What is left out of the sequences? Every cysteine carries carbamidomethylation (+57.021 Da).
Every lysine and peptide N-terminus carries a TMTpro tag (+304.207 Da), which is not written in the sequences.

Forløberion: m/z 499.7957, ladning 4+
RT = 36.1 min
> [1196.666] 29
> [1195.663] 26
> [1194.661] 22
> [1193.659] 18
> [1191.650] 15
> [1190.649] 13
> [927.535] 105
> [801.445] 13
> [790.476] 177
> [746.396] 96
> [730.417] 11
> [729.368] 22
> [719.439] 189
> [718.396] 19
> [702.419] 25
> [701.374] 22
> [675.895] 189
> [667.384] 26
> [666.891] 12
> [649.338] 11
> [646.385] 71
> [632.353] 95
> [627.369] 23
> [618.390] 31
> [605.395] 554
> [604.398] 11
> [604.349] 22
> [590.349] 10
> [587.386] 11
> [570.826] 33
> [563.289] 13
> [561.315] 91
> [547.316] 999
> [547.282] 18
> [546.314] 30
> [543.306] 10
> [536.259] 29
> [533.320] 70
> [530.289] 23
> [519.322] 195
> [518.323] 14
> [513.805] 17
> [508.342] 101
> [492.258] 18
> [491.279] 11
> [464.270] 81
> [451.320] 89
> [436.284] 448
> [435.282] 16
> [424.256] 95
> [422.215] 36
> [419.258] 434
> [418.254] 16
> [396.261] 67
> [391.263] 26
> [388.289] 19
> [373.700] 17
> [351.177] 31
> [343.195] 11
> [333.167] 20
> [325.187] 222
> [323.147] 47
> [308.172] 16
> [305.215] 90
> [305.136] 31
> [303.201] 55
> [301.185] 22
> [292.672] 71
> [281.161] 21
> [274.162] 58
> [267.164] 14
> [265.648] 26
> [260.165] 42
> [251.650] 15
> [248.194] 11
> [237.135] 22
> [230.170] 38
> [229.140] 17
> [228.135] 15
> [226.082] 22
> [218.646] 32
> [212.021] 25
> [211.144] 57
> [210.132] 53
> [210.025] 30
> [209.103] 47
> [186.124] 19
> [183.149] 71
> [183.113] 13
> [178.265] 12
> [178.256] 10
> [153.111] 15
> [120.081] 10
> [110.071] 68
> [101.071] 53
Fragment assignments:
  451.32 y1 +K
  508.34 y2 +G
  605.40 y3 +P
  303.20 y3²⁺
  719.44 y4 +N
  790.48 y5 +A
  927.54 y6 +H
  464.27 y6²⁺
  513.81 y7²⁺ +V
  570.83 y8²⁺ +N
  627.37 y9²⁺ +I
  675.90 y10²⁺ +P
  419.26 b1 +N
  547.32 b2 +Q
  646.39 b3 +V
  587.39 y3-H2O
  667.38 y10-NH3²⁺
  530.29 b2-NH3
  391.26 a1
  519.32 a2
  618.39 a3
  183.15 int. PI-CO
  209.10 int. HA
  211.14 int. PI
  228.14 int. QV
  237.14 int. VH
  308.17 int. VHA
  323.15 int. HAN
  325.19 int. QVP
  351.18 int. NVH
  422.22 int. NVHA
  424.26 int. VPIN
  561.32 int. PINVH
  632.35 int. PINVHA
  101.07 immonium Q
  110.07 immonium H
  305.22 cleaved tag
First choice: NQVPINVHANPGK (near certain, 99%)
Modified residues: only the fixed ones
Elemental formula: C76[13C]14H148N22[15N]4O24
Theoretical neutral mass: 1995.1511 Da
Mass error: +1.3 ppm
Share of listed intensity explained: 71%
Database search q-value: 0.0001
Measured neutral mass: 1995.154 Da
Order taken from the database: none

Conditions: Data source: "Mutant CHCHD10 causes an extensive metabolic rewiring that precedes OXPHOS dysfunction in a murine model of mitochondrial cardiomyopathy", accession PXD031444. Sampled organism(s): Mus musculus. Sample conditions: material: heart. Proteolytic enzyme: trypsin. Precursors were fragmented using HCD; instrument: Orbitrap Fusion Lumos.